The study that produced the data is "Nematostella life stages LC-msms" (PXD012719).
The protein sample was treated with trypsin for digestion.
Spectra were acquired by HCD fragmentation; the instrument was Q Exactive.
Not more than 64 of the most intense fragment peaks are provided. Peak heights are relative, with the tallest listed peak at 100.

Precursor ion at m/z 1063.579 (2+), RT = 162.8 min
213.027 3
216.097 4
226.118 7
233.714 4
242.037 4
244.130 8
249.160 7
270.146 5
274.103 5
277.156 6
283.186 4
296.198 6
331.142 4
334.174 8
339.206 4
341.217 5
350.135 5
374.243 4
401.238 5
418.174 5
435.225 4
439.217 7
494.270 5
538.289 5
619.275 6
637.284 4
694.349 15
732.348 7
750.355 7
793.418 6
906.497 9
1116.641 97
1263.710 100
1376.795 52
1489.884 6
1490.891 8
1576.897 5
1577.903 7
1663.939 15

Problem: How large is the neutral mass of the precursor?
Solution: By the relation M = (m/z − 1.00728) × 2, M is 2125.143 Da.

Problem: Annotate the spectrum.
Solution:
494.270,y4
694.349,y6 +AE
793.418,y7 +V
906.497,y8 +L
1116.641,y10 +PL
1263.710,y11 +F
1376.795,y12 +I
1489.884,y13 +L
1576.897,y14 +S
1663.939,y15 +S
277.156,b2 +IY
334.174,b3 +G
637.284,b6 +ESS
750.355,b7 +L
619.275,b6-H2O
732.348,b7-H2O
249.160,a2
274.103,GES internal
350.135,YGE internal
374.243,LIF internal
401.238,SSLI internal
1490.891,y13 iso1
1577.903,y14 iso1

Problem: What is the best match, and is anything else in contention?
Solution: IYGESSLIFPLLVAETFAR - confident

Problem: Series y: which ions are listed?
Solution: y4, y6, y7, y8, y10, y11, y12, y13, y14 and y15.

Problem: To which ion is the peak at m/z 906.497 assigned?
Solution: Peak at m/z 906.497, assigned y8: the last 8 residues (LVAETFAR), charge 1+.

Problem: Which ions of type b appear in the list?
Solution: b2, b3, b6 and b7.

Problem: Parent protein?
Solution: deoxyhypusine synthase (NEMVEDRAFT_v1g172583, A7SNR4), residues 339 to 357.